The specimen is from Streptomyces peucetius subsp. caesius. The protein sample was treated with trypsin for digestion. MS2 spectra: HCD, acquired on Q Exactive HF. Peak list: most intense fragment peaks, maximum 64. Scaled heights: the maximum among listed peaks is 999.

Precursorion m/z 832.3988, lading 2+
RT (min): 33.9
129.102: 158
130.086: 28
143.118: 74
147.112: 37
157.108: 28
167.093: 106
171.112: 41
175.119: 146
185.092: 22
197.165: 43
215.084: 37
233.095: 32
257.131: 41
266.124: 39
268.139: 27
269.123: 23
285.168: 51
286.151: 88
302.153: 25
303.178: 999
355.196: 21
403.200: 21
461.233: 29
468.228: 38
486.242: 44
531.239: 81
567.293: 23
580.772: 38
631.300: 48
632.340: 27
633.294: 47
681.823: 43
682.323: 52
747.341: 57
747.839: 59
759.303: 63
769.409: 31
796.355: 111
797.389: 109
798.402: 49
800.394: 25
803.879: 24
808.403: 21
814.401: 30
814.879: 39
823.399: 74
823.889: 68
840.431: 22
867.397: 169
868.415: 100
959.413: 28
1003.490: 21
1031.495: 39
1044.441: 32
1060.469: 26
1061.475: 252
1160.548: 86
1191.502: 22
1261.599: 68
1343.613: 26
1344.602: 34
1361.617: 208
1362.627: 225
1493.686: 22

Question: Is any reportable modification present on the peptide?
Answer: Yes, it carries carbamidomethylation on H7.

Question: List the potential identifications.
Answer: GLMTTVH[Carbamidomethyl]AYTNDQR
Probability: 90%

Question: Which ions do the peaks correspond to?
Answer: 175.119: y1, 303.178: y2, 633.294: y5, 796.355: y6, 867.397: y7, 1061.475: y8, 531.239: y8++, 1160.548: y9, 580.772: y9++, 1261.599: y10, 631.300: y10++, 1362.627: y11, 681.823: y11++, 1493.686: y12, 747.341: y12++, 803.879: y13++, 171.112: b2, 302.153: b3, 403.200: b4, 797.389: b7, 1031.495: b9, 1361.617: b12, 157.108: y1-H2O, 285.168: y2-H2O, 286.151: y2-NH3, 1044.441: y8-NH3, 486.242: b5-H2O, 1343.613: b12-H2O, 1344.602: b12-NH3, 143.118: a2, 823.399: parent-H2O++, 823.889: parent-NH3++, 215.084: internal MT-H2O, 233.095: internal MT, 266.124: internal H[Carbamidomethyl]A, 682.323: y11++ iso1, 747.839: y12++ iso1

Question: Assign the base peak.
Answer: For m/z 303.178, the assignment is y2: the last 2 residues (QR), charge 1+.

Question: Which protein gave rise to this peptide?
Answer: Type I glyceraldehyde-3-phosphate dehydrogenase (gap, A0ABY6I3E6), residues 174 to 187.

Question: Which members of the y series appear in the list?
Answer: y1, y2, y5, y6, y7, y8, y9, y10, y11, y12 and y13.

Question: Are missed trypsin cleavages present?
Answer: No site was missed.